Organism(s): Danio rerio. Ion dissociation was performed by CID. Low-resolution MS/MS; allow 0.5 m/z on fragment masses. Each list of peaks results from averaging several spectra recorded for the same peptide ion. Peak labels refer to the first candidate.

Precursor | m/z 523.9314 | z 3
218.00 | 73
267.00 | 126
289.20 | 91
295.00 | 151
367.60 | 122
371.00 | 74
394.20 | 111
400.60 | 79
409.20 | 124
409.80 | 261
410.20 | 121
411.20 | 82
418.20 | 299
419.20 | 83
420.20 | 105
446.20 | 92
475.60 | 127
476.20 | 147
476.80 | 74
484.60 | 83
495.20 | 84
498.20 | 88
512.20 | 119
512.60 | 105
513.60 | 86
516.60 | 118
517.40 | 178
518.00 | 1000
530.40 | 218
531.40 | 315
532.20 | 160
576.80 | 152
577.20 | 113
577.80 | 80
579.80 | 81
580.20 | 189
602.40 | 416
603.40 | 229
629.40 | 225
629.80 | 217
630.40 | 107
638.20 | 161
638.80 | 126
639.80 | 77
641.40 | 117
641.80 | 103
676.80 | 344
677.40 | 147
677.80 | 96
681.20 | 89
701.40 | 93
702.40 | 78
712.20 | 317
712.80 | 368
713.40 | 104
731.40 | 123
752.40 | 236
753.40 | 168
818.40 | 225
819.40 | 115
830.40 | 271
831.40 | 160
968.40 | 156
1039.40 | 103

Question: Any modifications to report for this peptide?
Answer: None.

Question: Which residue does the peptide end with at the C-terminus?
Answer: Lysine [K].

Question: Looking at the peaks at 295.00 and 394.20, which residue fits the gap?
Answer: The peaks are 99.20 apart, matching valine (V) with residue mass 99.07.

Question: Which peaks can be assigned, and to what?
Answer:
| m/z | ion |
|---|---|
| 218.00 | y2 +AK |
| 289.20 | y3 +A |
| 418.20 | y4 +E |
| 531.40 | y5 +L |
| 602.40 | y6 +A |
| 731.40 | y7 +E |
| 818.40 | y8 +S |
| 409.80 | y8++ |
| 638.20 | y13++ |
| 295.00 | b2 +FF |
| 394.20 | b3 +V |
| 580.20 | b5 +AD |
| 681.20 | b6 +T |
| 752.40 | b7 +A |
| 420.20 | b8++ +S |
| 968.40 | b9 +E |
| 484.60 | b9++ |
| 1039.40 | b10 +A |
| 576.80 | b11++ +L |
| 641.40 | b12++ +E |
| 676.80 | b13++ +A |
| 712.80 | b14++ +A |
| 400.60 | y8-H2O++ |
| 518.00 | precursor-H2O+++ |
| 419.20 | y4 13C |
| 819.40 | y8 13C |

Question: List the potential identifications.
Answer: FFVADTASEALEAAK (very high, 99%)

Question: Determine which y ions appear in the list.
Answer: y2, y3, y4, y5, y6, y7, y8 and y13.

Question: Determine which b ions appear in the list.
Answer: b2, b3, b5, b6, b7, b8, b9, b10, b11, b12, b13 and b14.

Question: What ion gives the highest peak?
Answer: The ion precursor-H2O+++ gives the peak at m/z 518.00; it corresponds to the whole peptide after loss of water.